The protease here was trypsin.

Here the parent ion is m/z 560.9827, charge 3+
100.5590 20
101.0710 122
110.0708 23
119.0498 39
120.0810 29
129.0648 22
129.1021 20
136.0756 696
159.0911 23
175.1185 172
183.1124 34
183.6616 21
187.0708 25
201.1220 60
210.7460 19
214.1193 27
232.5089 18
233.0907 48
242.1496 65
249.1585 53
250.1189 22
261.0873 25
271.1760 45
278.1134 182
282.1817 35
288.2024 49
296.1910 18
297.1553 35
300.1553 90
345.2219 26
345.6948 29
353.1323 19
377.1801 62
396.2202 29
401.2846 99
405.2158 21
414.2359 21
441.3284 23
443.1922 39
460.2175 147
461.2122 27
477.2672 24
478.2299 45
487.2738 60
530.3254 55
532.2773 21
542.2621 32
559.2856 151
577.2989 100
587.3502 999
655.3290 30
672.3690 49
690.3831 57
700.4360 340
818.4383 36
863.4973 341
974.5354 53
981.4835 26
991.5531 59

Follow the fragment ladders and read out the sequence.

The neutral mass calculated from the precursor m/z 560.9827 and charge 3+ is 1679.926 Da.

y-ion ladder, read starting at the C-terminus, from H2O plus a proton (19.018):
y1 175.1185: +156.1007 = R
y2 288.2024: +113.0839 = L/I
y3 401.2846: +113.0822 = L/I
y4 530.3254: +129.0408 = E
y5 587.3502: +57.0248 = G
y6 700.4360: +113.0858 = L/I
y7 863.4973: +163.0613 = Y
y8 991.5531: +128.0558 = Q
From the end of the y ladder to the whole peptide (MH+): 689.38 = a gap, left open

Here is the b series, read from the N-terminus and starting from a proton (1.007):
b2 278.1134: +277.1061 = possibly N + Y (order not shown)
b3 377.1801: +99.0667 = V
b4 478.2299: +101.0498 = T
b5 577.2989: +99.0690 = V
b6 690.3831: +113.0842 = L/I
b7 818.4383: +128.0552 = Q

Combined: (277.1061 Da)VTVLQYLGELLR. These steps give only the mass of each gap. L = Leu or Ile.

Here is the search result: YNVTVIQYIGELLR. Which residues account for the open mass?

YN accounts for the 277.1061 gap (calc. 277.106).
Whole peptide: calculated 1679.925 Da, measured 1679.926.

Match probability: 99%
What each peak is: 101.0710 immonium Q, 136.0756 immonium Y, 175.1185 y(1), 183.1124 VT-18 internal, 187.0708 GE internal, 201.1220 VT internal, 214.1193 NV internal, 242.1496 IQ internal, 250.1189 a(2), 261.0873 b(2)-17, 271.1760 y(2)-17, 278.1134 b(2), 288.2024 y(2), 300.1553 IGE internal, 377.1801 b(3), 401.2846 y(3), 405.2158 IQY internal, 414.2359 NVTV internal, 460.2175 b(4)-18, 478.2299 b(4), 487.2738 y(8)-18(2+), 530.3254 y(4), 559.2856 b(5)-18, 577.2989 b(5), 587.3502 y(5), 672.3690 b(6)-18, 690.3831 b(6), 700.4360 y(6), 818.4383 b(7), 863.4973 y(7), 974.5354 y(8)-17, 991.5531 y(8)